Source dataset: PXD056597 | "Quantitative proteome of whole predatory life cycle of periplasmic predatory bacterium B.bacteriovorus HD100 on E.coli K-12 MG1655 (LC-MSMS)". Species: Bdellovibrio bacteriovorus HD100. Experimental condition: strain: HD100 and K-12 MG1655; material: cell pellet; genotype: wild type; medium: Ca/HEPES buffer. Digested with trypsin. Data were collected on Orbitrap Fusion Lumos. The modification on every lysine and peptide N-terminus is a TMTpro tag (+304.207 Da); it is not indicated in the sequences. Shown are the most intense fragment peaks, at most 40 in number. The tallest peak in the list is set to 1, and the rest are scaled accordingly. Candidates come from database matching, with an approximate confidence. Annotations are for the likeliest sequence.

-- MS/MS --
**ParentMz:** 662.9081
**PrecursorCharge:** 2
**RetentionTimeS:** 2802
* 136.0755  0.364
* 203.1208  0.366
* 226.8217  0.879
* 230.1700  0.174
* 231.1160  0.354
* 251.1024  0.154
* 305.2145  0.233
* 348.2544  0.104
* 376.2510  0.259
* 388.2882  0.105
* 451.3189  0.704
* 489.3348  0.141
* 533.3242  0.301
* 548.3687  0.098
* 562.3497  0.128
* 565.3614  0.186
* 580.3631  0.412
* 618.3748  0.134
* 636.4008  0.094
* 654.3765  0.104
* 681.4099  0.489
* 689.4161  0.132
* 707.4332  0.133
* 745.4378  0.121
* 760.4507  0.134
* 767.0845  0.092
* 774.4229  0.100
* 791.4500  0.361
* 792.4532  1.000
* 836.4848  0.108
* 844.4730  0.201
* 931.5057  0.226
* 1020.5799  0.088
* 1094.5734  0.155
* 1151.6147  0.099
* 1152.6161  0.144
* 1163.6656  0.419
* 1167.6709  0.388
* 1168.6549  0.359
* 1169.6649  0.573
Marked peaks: 451.3189 y1, 565.3614 y3, 636.4008 y4, 707.4332 y5, 836.4848 y6, 376.2510 b1, 489.3348 b2, 618.3748 b3, 689.4161 b4, 760.4507 b5, 348.2544 a1, 305.2145 cleaved tag
Candidate peptides: {"AIEAAGGK": "good", "ALEAAGGK": "speculative"}
Molecular formula: C46[13C]14H103N11[15N]4O17 | Error: +0.7 ppm | Explained intensity: 22% | Measured neutral mass: 1323.802 Da | Order not shown by the fragments: none